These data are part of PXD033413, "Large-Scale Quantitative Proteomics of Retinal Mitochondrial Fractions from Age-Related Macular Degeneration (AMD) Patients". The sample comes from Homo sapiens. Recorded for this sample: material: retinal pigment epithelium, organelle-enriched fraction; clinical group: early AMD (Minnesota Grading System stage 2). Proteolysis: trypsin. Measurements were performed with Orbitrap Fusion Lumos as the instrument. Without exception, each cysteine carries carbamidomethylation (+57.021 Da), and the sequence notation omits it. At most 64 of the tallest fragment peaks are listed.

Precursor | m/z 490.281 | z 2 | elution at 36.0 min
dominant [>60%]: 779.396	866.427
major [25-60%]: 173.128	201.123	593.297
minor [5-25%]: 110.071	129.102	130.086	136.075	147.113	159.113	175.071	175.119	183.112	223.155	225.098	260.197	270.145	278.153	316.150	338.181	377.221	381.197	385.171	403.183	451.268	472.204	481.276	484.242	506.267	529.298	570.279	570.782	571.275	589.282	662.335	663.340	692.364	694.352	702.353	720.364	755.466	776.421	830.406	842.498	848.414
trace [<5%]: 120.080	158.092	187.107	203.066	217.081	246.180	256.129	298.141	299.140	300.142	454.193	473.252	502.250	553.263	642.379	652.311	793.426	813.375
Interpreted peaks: y1 (147.11); y2 (260.20); y5 (529.30); y6 (642.38); y7 (755.47); y8 (842.50); b2 (225.10); b3 (338.18); b4 (451.27); b7 (720.36); y1-H2O (129.10); y1-NH3 (130.09); b7-H2O (702.35); p-H2O²⁺ (481.28); Imm-H (110.07)
Possible sequences:
1. HSLIGPDIK | almost certain
Molecular formula: C44H74N12O13 | Protein match: Multiple PDZ domain protein (MPDZ, O75970) | Residues: 1077-1085 | Organism: Homo sapiens | Measured neutral mass: 978.547 Da
Likely co-fragmented peptide: ISSVSEVMK (2+), giving b2 (201.12); y2 (278.15); y3 (377.22); y4 (506.27); y5 (593.30); y6 (692.36); y7 (779.40); y8 (866.43)